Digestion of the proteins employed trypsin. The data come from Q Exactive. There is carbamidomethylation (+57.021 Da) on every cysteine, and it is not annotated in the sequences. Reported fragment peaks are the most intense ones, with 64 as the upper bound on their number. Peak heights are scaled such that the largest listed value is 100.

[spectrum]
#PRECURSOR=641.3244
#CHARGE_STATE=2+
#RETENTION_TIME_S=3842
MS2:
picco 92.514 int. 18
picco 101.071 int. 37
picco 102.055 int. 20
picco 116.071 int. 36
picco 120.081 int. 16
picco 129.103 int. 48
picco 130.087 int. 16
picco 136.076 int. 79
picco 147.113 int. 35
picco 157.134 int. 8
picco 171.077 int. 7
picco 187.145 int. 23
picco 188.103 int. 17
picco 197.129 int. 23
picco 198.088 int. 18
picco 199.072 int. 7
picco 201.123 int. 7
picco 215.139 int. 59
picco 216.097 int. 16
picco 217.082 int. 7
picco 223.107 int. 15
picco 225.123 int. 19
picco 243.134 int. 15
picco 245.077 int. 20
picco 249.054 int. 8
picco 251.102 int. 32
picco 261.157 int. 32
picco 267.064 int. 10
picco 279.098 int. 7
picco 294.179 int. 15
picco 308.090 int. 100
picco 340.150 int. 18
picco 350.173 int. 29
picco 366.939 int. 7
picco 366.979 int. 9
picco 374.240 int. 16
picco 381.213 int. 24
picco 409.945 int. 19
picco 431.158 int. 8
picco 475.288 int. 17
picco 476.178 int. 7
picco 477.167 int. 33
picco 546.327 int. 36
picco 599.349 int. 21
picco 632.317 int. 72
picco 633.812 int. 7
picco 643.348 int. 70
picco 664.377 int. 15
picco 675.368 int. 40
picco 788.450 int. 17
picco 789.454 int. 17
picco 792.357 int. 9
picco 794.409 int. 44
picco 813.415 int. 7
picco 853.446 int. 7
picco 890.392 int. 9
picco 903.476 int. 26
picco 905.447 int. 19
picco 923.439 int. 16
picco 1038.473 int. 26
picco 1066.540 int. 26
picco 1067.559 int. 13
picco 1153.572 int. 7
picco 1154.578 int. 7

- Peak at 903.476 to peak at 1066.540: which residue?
  The observed gap, 163.064, agrees with the residue mass of tyrosine (Y), 163.063.

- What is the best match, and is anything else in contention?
  QSYDLEATLNK, probable

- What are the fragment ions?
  [(101.071, "a(1)"), (102.055, "imm(E)"), (129.103, "y(1)-H2O"), (130.087, "y(1)-NH3"), (136.076, "imm(Y)"), (147.113, "y(1)"), (188.103, "a(2)"), (198.088, "b(2)-H2O"), (199.072, "b(2)-NH3"), (216.097, "b(2)"), (261.157, "y(2)"), (374.240, "y(3)"), (475.288, "y(4)"), (476.178, "b(4)-H2O"), (477.167, "b(4)-NH3"), (546.327, "y(5)"), (632.317, "parent-H2O^2+"), (675.368, "y(6)"), (788.450, "y(7)"), (789.454, "y(7) M+1"), (890.392, "b(8)-H2O"), (903.476, "y(8)"), (1066.540, "y(9)"), (1153.572, "y(10)"), (1154.578, "y(10) M+1")]